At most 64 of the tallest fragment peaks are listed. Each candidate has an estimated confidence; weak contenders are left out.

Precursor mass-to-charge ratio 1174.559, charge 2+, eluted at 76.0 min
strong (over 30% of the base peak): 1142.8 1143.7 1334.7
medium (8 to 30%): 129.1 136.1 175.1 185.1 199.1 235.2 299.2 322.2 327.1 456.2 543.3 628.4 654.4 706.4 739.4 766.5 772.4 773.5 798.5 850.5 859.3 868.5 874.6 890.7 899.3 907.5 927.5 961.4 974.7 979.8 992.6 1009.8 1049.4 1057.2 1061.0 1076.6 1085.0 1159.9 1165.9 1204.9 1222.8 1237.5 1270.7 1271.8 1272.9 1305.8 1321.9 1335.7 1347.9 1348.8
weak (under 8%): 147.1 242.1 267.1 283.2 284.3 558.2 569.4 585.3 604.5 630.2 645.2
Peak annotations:
y1	175.1
a2	299.2
y2	322.2
b2	327.1
b3	456.2
b4	569.4
a5	628.4
b6-H2O	739.4
b7-H2O	868.5
y6	874.6
y14²⁺	890.7
y7	961.4
p-H2O²⁺	1165.9
y9	1237.5
y10	1334.7
y10 13C	1335.7
Leading candidate: YYEISTEKPYLSYLM[Oxidation]EFR
P(correct): 0.99
Other candidates: nothing close
Mods: oxidation on M15 | Explained intensity: 27% | Bond coverage: 9 of 17 | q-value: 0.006 | Observed mass: 2347.103 Da | Residues whose order the peaks leave open: S5-K8, Y10-L11, Y13-E16

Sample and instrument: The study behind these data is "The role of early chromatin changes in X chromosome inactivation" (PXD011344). The sample comes from Mus musculus. Recorded for this sample: strain: TX1072 female embryonic stem cell line or derived clone; material: embryonic stem cell nuclear extract; extract: anti-FLAG immunoprecipitation, on-bead digest. Proteins were cut into peptides with trypsin. Run on Orbitrap Fusion, fragmented with HCD. MS2 resolution: low (0.5 m/z tolerance).